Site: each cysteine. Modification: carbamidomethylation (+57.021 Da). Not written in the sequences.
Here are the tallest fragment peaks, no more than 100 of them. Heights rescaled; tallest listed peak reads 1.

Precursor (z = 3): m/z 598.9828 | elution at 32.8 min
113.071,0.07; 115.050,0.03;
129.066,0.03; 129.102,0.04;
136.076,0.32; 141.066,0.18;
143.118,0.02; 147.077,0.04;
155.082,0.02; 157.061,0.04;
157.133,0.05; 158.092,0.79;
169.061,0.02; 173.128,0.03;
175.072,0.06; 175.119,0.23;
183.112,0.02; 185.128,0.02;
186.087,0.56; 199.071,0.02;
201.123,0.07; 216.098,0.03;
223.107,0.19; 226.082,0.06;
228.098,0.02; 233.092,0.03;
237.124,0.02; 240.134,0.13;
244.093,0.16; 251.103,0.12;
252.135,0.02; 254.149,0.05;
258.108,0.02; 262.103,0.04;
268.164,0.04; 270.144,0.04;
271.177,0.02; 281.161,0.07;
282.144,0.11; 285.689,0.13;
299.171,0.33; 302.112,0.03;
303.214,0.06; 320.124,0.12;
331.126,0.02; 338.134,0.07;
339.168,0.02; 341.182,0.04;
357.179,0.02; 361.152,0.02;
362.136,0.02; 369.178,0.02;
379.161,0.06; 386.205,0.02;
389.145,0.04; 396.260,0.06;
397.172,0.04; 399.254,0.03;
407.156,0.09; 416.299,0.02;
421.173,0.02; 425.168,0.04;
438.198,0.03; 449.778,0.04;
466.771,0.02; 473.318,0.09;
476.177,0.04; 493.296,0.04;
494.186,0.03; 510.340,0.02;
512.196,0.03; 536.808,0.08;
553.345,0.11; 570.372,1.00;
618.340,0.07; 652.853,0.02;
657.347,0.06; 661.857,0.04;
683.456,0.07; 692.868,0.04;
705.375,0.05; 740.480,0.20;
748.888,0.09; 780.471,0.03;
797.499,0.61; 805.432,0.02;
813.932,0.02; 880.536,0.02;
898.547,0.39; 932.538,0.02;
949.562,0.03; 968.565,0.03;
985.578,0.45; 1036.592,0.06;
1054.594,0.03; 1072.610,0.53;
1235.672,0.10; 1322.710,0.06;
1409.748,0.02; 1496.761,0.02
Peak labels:
* 175.119 = y1
* 303.214 = y2
* 416.299 = y3
* 473.318 = y4
* 570.372 = y5
* 285.689 = y5^2+
* 683.456 = y6
* 740.480 = y7
* 797.499 = y8
* 399.254 = y8^2+
* 898.547 = y9
* 449.778 = y9^2+
* 985.578 = y10
* 493.296 = y10^2+
* 1072.610 = y11
* 536.808 = y11^2+
* 1235.672 = y12
* 618.340 = y12^2+
* 1322.710 = y13
* 661.857 = y13^2+
* 1409.748 = y14
* 705.375 = y14^2+
* 1496.761 = y15
* 748.888 = y15^2+
* 805.432 = y16^2+
* 186.087 = b2
* 299.171 = b3
* 386.205 = b4
* 553.345 = y5-NH3
* 780.471 = y8-NH3
* 880.536 = y9-H2O
* 1054.594 = y11-H2O
* 652.853 = y13-H2O^2+
* 169.061 = b2-NH3
* 281.161 = b3-H2O
* 282.144 = b3-NH3
* 369.178 = b4-NH3
* 158.092 = a2
* 271.177 = a3
* 115.050 = internal GG
* 147.077 = internal SS-CO
* 155.082 = internal PG
* 157.061 = internal SS-H2O
* 157.133 = internal AI-CO
* 173.128 = internal IS-CO
* 175.072 = internal SS
* 183.112 = internal IS-H2O
* 185.128 = internal AI
* 201.123 = internal IS
* 216.098 = internal TGG
* 223.107 = internal SY-CO
* 233.092 = internal SY-H2O
* 244.093 = internal SSS-H2O
* 251.103 = internal SY
* 262.103 = internal SSS
* 268.164 = internal GLP
* 320.124 = internal SSY-H2O
* 338.134 = internal SSY
* 396.260 = internal PGLK
* 425.168 = internal SSSY
* 136.076 = immonium Y
Call: NAISSSYSSTGGLPGLKR
Conf.: 0.99
Modified residues: none
Chemical formula: C76H127N23O27
Monoisotopic mass: 1793.9272 Da
Precursor mass error: -0.3 ppm
Intensity explained: 84%
Neutral mass: 1793.927 Da

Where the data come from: Fragmentation mode: HCD. The sample consists of synthetic peptides.